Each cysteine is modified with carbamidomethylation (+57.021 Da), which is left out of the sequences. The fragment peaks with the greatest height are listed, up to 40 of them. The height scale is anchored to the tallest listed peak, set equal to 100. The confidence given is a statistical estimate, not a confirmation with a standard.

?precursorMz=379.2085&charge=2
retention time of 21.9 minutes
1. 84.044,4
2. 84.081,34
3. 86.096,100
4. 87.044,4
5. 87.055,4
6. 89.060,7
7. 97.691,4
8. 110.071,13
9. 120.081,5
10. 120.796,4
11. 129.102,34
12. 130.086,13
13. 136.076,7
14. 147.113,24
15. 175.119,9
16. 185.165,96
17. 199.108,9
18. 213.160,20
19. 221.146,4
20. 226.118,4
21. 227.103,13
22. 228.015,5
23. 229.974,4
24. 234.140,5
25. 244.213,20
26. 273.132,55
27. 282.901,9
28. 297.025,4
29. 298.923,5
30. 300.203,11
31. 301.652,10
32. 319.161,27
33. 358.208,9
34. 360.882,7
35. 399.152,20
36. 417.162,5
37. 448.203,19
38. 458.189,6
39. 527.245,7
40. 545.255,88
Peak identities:
84.044 immonium E-H2O
84.081 immonium K-NH3
86.096 immonium L/I
129.102 y1-H2O
130.086 y1-NH3
147.113 y1
185.165 a2
199.108 internal-PE-CO
213.160 b2
227.103 internal-PE
273.132 y5++
319.161 y3
399.152 internal-PEGD
448.203 y4
527.245 y5-H2O
545.255 y5
Putative IDs:
  LVPEGDK [95%]
Mods: none
Molecular formula: C33H56N8O12
Calculated mass: 756.4018 Da
Mass error: +0.9 ppm
Intensity explained: 77%
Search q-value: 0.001
Measured neutral mass: 756.402 Da
Order taken from the database: L1-V2, G5-D6

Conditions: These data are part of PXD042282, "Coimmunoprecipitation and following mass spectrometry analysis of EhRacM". The origin of the sample is Entamoeba histolytica HM-1:IMSS. Sample details: strain: HM-1:IMSS; material: trophozoites; genotype: HA-EhRacM overexpression; treatment: DSP crosslinking; medium: BIS medium; extract: anti-HA co-immunoprecipitation eluate. The digesting enzyme was trypsin. The spectra were recorded on Orbitrap Fusion Lumos.